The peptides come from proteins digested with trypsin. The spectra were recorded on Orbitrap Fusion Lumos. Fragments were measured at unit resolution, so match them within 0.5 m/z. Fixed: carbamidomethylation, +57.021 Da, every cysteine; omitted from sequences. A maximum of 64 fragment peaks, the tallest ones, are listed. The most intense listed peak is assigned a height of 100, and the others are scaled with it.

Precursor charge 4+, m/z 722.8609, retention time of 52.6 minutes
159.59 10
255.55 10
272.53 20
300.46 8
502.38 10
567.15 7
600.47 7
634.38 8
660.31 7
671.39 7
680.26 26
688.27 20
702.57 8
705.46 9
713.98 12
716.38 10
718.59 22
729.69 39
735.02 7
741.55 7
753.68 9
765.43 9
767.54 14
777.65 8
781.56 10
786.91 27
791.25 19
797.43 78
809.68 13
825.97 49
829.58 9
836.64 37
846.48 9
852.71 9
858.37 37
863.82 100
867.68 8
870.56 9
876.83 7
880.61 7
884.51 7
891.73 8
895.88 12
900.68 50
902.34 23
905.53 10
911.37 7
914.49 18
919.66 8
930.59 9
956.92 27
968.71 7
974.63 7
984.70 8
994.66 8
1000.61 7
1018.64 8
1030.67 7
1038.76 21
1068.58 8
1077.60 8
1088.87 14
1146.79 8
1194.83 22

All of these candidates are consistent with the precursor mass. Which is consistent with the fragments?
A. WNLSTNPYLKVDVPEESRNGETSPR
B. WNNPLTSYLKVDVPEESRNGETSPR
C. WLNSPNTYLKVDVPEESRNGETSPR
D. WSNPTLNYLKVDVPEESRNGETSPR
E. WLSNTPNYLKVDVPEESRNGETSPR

C. How many b and y ions does each candidate match? 18 for A, 16 for B, 20 for C, 15 for D and 18 for E.

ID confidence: 0.99
Fragment ions: 502.38 = y9^2+, 680.26 = y12^2+, 716.38 = b12^2+, 718.59 = prec-18^4+, 729.69 = y13^2+, 767.54 = b20^3+, 786.91 = y14^2+, 825.97 = y22^3+, 836.64 = y15^2+, 863.82 = y23^3+, 900.68 = y16^2+, 905.53 = b24^3+, 956.92 = y17^2+, 1038.76 = y18^2+, 1088.87 = y19^2+, 1194.83 = y21^2+